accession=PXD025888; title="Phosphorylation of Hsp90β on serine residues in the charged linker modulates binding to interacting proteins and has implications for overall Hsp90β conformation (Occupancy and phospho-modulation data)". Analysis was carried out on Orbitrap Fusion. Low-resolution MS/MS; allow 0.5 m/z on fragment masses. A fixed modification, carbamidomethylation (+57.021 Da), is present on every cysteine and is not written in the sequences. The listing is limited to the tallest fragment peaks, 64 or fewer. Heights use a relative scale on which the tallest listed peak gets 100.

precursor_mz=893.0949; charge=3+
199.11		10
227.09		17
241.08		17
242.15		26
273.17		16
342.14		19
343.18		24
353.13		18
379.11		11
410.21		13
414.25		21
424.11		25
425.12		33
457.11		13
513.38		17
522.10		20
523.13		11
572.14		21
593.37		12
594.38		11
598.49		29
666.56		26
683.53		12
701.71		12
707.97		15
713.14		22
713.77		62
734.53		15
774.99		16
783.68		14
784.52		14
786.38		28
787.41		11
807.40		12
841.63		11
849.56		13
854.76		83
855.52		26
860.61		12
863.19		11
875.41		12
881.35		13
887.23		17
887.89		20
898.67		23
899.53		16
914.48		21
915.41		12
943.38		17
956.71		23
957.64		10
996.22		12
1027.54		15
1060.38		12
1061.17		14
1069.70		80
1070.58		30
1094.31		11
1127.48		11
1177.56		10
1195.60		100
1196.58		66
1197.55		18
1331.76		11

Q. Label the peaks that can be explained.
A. 1195.60 (y12), 1069.70 (y20^2), 1196.58 (y12 13C), 713.77 (y20^3), 425.12 (b3), 598.49 (y12^2), 786.38 (y8), 242.15 (y2), 666.56 (y13^2), 343.18 (y3), 956.71 (y18^2), 414.25 (y4), 914.48 (y9), 522.10 (b4-18), 887.23 (prec-18^3), 513.38 (y5), 241.08 (b2-17), 1027.54 (y10), 734.53 (y14^2), 881.35 (b7), 996.22 (b8), 915.41 (y9 13C), 860.61 (prec-98^3), 1094.31 (b9-17), 841.63 (y16^2), 787.41 (y8 13C), 863.19 (b7-18), 1331.76 (y13)

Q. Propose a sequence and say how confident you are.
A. QES[+79.9663]DPEDDDVK[+8.0142]K[+8.0142]PALQSSVVATSK[+8.0142] (99%)